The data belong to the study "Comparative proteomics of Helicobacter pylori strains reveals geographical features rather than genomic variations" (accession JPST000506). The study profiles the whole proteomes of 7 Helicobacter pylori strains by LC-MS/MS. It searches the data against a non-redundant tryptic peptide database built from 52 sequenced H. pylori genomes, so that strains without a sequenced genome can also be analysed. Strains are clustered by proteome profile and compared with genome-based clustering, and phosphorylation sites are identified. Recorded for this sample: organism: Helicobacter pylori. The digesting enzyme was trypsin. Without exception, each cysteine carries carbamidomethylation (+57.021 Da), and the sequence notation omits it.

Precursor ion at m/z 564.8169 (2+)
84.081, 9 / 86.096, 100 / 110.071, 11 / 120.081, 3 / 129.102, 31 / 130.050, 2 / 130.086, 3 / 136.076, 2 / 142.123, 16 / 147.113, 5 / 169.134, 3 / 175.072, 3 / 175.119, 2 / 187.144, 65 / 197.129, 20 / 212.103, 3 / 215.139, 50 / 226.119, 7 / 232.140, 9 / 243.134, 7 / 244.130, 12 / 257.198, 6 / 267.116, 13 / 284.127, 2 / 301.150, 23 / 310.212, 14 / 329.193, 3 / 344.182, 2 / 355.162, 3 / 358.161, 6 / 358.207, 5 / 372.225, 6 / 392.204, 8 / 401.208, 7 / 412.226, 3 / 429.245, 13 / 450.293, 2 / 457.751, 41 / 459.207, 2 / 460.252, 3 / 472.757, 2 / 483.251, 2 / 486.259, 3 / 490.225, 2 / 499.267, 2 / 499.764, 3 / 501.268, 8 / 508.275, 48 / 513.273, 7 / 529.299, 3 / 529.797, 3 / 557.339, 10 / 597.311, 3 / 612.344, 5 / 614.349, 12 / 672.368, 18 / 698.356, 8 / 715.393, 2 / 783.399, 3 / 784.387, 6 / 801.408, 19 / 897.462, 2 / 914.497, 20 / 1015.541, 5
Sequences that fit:
#1 ITLEDKKPNA | 99%
PTMs: none | Molecular formula: C49H85N13O17 | Calculated monoisotopic mass: 1127.6186 Da | Error: +0.5 ppm | Matched intensity: 75% | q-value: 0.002 | Protein: Chemotaxis regulatory protein ChePep (chePep, O25089) | Residues: 496-505 | Species: Helicobacter pylori | Order not fixed by the main ion series: P8-A10
Peak annotations: 86.096 is immonium L/I | 187.144 is a(2) | 215.139 is b(2) | 508.275 is y(9)²⁺ | 457.751 is y(8)²⁺ | 301.150 is y(3) | 914.497 is y(8) | 197.129 is b(2)-H2O | 801.408 is y(7) | 672.368 is y(6) | 310.212 is b(3)-H2O | 429.245 is y(4) | 244.130 is internal-DK | 557.339 is y(5) | 84.081 is immonium K-NH3 | 501.268 is internal-EDKK | 392.204 is y(7)-H2O²⁺ | 243.134 is internal-LE | 401.208 is y(7)²⁺ | 372.225 is internal-DKK | 257.198 is internal-KK | 358.161 is internal-LED | 784.387 is y(7)-NH3 | 1015.541 is y(9) | 212.103 is internal-PN | 486.259 is internal-LEDK | 783.399 is y(7)-H2O | 499.764 is y(9)-NH3²⁺ | 897.462 is y(8)-NH3 | 499.267 is y(9)-H2O²⁺ | 284.127 is y(3)-NH3 | 344.182 is internal-TLE | 459.207 is internal-TLED